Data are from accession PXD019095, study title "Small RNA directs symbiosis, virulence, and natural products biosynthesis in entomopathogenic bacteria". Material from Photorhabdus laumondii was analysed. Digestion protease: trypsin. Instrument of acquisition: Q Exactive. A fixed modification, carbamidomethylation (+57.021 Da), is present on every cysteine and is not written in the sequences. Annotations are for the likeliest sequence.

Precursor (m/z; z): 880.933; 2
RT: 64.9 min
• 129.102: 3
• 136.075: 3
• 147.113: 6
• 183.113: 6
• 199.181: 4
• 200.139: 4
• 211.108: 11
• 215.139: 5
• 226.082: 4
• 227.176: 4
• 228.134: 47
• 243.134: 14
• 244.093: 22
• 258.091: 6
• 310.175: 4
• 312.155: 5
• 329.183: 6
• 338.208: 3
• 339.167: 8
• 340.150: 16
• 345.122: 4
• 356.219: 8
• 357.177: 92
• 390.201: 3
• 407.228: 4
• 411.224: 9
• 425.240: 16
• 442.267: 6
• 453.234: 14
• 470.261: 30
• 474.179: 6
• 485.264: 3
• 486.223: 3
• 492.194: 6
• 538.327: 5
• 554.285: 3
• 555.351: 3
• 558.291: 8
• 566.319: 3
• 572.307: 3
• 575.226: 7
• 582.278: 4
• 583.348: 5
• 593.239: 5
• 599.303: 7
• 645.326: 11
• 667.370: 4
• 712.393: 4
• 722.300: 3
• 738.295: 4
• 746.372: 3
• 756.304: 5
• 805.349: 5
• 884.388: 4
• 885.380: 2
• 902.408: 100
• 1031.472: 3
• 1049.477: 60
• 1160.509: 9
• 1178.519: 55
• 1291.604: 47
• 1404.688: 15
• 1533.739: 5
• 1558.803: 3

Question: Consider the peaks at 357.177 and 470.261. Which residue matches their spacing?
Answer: Subtraction gives 113.084, which matches the residue mass of leucine or isoleucine (L/I) (113.084).

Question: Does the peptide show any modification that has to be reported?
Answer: No modifications to list.

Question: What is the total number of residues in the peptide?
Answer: 14 residues in total.

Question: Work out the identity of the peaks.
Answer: 129.102 (y1-H2O), 136.075 (Y immonium), 147.113 (y1), 199.181 (internal-LL-CO), 200.139 (a2), 211.108 (b2-NH3), 215.139 (internal-EL-CO), 226.082 (internal-NE-H2O), 227.176 (internal-LL), 228.134 (b2), 243.134 (internal-EL), 244.093 (internal-NE), 258.091 (internal-PC), 310.175 (y2), 329.183 (a3), 338.208 (internal-ELL-H2O), 339.167 (b3-H2O), 340.150 (b3-NH3), 345.122 (internal-PCS), 356.219 (internal-ELL), 357.177 (b3), 390.201 (internal-LEF), 411.224 (y3), 442.267 (a4), 453.234 (b4-NH3), 470.261 (b4), 485.264 (internal-ELLE), 492.194 (internal-FPCS), 555.351 (a5), 558.291 (y4), 566.319 (b5-NH3), 583.348 (b5), 593.239 (internal-PCSFT), 645.326 (y5), 712.393 (b6), 756.304 (internal-PCSFTY), 805.349 (y6), 885.380 (y7-NH3), 902.408 (y7), 1031.472 (y8-H2O), 1049.477 (y8), 1160.509 (y9-H2O), 1178.519 (y9), 1291.604 (y10), 1404.688 (y11), 1533.739 (y12)

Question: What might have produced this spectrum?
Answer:
- LNELLEFPCSFTYK	secure

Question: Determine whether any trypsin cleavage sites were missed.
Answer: No, none.

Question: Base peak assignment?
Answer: That peak, m/z 902.408, is y7: the last 7 residues (PCSFTYK), charge 1+.